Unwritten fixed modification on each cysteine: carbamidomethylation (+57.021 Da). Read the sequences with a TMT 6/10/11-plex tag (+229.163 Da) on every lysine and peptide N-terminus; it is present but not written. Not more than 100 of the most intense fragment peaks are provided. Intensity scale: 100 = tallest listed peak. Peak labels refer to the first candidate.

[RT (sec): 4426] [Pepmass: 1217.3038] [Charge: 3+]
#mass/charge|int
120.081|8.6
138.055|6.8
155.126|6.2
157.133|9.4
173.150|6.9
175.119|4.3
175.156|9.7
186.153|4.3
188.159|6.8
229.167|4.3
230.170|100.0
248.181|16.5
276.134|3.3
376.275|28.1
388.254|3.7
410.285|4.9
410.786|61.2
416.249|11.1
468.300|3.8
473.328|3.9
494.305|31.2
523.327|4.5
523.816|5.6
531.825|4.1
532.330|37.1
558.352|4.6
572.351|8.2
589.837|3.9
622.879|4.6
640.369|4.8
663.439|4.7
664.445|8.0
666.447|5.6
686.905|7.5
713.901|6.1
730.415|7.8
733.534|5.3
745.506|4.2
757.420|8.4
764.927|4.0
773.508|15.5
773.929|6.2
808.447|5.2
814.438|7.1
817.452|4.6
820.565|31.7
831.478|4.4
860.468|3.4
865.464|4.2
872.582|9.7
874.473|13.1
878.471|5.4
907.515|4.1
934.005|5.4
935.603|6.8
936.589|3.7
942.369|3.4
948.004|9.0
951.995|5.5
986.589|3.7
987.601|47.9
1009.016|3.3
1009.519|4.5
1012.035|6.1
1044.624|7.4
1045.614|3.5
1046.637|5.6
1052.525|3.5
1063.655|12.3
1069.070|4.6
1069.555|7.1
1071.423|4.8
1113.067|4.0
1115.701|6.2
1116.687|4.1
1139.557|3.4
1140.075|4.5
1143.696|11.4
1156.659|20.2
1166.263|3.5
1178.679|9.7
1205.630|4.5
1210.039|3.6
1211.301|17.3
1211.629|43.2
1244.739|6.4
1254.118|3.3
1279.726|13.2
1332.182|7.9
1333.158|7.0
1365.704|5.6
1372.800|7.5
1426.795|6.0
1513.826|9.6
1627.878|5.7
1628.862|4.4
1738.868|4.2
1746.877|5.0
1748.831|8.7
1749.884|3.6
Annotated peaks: 376.275 [y1 +K]; 733.534 [y2 +K]; 820.565 [y3 +S]; 410.786 [y3^2]; 935.603 [y4 +D]; 468.300 [y4^2]; 1063.655 [y5 +Q]; 532.330 [y5^2]; 1178.679 [y6 +D]; 589.837 [y6^2]; 1279.726 [y7 +T]; 640.369 [y7^2]; 1426.795 [y8 +F]; 713.901 [y8^2]; 1513.826 [y9 +S]; 757.420 [y9^2]; 1627.878 [y10 +N]; 814.438 [y10^2]; 878.471 [y11^2 +Q]; 951.995 [y12^2 +F]; 1009.016 [y13^2 +N]; 1254.118 [y18^2]; 1332.182 [y20^2 +GV]; 416.249 [b1 +W]; 773.508 [b2 +K]; 872.582 [b3 +V]; 987.601 [b4 +D]; 494.305 [b4^2]; 1044.624 [b5 +G]; 1143.696 [b6 +V]; 572.351 [b6^2]; 1244.739 [b7 +T]; 622.879 [b7^2]; 1372.800 [b8 +Q]; 686.905 [b8^2]; 730.415 [b9^2 +S]; 773.929 [b10^2 +S]; 817.452 [b11^2 +S]; 874.473 [b12^2 +N]; 948.004 [b13^2 +F]; 1012.035 [b14^2 +Q]; 1069.070 [b15^2 +N]; 523.327 [y5-18^2]; 523.816 [y5-17^2]; 764.927 [b10-18^2]; 808.447 [b11-18^2]; 865.464 [b12-18^2]; 388.254 [a1]; 745.506 [a2]; 1115.701 [a6]; 1211.301 [p-18^3]; 1211.629 [p-17^3]; 276.134 [FQ internal]; 120.081 [Imm-F]; 230.170 [cleaved tag]; 1009.519 [y13^2+i]
Leading candidate: WKVDGVTQSSSNFQNSFTDQDSKK (prob. 90%)
Modified residues: only the fixed ones
Backbone bonds with an ion: 23 of 23
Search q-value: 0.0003
Precursor neutral mass: 3648.890 Da

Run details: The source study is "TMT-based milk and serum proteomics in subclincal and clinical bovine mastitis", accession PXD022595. The sample was sourced from Bos taurus. Naturally occurring bovine mastitis was studied by quantifying milk and serum proteome changes in healthy cows, cows with subclinical mastitis and cows with clinical mastitis. Samples from individual cows were TMT sixplex labelled together with a pooled internal standard and analysed by shotgun LC-MS/MS; these runs are the serum sets. Experimental condition: material: serum. The sample was digested using trypsin. Acquisition instrument: Q Exactive.